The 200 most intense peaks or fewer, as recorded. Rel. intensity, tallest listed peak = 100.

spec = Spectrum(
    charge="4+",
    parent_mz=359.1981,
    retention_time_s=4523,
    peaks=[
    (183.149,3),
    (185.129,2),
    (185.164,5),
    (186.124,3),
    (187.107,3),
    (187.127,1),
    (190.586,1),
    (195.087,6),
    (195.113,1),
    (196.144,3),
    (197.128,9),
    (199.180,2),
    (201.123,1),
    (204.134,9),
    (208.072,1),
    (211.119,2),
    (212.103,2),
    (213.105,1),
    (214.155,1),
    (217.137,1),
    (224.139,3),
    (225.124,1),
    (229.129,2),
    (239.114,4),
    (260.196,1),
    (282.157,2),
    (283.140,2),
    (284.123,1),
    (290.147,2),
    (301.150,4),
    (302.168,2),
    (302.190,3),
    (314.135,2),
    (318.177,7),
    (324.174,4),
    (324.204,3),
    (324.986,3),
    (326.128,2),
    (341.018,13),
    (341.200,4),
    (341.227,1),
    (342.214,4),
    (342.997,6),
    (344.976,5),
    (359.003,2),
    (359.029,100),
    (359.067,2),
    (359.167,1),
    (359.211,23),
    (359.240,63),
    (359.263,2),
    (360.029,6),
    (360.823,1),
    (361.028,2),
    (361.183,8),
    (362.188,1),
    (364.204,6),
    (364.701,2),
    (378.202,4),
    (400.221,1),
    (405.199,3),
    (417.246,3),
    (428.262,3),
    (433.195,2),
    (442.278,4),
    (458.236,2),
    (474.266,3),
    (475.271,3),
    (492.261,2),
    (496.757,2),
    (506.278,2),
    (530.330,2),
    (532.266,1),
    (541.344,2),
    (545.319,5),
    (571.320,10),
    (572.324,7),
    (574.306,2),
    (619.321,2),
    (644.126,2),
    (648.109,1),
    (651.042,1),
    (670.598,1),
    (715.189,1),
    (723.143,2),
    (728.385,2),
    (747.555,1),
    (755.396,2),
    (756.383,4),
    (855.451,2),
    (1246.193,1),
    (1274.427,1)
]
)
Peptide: QLVTHGHMLVNGK (99%)
Molecular formula: C62H104N20O17S
Calculated mass: 1432.7609 Da
Cleavages seen: 6 of 12
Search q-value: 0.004
Species: Chlorobaculum tepidum
Measured neutral mass: 1432.763 Da
Fragment matches: 186.124 is y2-H2O | 187.107 is y2-NH3 | 204.134 is y2 | 214.155 is a2 | 224.139 is b2-H2O | 225.124 is b2-NH3 | 301.150 is y3-NH3 | 318.177 is y3 | 326.128 is internal-GHM | 378.202 is b7-H2O^2 | 400.221 is y4-NH3 | 417.246 is y4 | 433.195 is internal-THGH | 496.757 is y9^2 | 530.330 is y5 | 619.321 is b6-NH3 | 755.396 is b7-H2O | 756.383 is b7-NH3 | 855.451 is y8

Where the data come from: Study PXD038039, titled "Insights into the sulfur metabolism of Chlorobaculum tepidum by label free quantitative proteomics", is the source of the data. Sample: Chlorobaculum tepidum TLS. Sample details: material: whole cell lysate; time: 40 hours post incubation. Digestion protease: trypsin. Fragmentation method: HCD.